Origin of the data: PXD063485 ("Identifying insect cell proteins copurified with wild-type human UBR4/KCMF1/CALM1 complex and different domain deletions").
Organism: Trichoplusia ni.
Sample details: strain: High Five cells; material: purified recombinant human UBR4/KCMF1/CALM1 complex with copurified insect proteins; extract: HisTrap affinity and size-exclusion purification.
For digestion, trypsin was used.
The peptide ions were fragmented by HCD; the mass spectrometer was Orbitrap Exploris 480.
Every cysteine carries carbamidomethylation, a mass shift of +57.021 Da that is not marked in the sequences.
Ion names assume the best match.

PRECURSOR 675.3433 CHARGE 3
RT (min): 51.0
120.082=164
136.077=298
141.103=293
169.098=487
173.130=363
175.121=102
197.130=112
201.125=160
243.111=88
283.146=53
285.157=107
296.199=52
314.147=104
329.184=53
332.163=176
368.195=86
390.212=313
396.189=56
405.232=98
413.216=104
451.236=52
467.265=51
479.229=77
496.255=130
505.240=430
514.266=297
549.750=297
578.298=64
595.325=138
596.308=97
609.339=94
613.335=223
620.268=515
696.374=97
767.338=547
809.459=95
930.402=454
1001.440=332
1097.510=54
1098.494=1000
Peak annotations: y_1 (175.121) | y_3 (390.212) | y_4 (505.240) | y_5 (620.268) | y_6 (767.338) | y_7 (930.402) | y_8 (1001.440) | y_9 (1098.494) | y_9^2 (549.750) | b_2 (201.125) | b_3 (329.184) | b_5 (514.266) | b_6 (613.335) | b_5-H2O (496.255) | b_6-H2O (595.325) | b_6-NH3 (596.308) | b_8-H2O (809.459) | a_2 (173.130) | int. PA-CO (141.103) | int. PA (169.098) | int. VP (197.130) | int. QN (243.111) | int. NAV (285.157) | int. QNA (314.147) | int. PAY (332.163) | int. VQNA (413.216) | int. PAYF (479.229) | F immonium (120.082) | Y immonium (136.077)
Interpretation: TVQNAVITVPAYFN[Deamidated]DSQR
Est. probability: 0.99
Modified residues: deamidation on N14; Calculated mass: 2023.0011 Da; Share of listed intensity explained: 91%; Bonds covered: 12 of 17; Observed mass: 2023.008 Da; Residues the ladder does not order: T1-V2, N4-A5, I7-V9, S16-Q17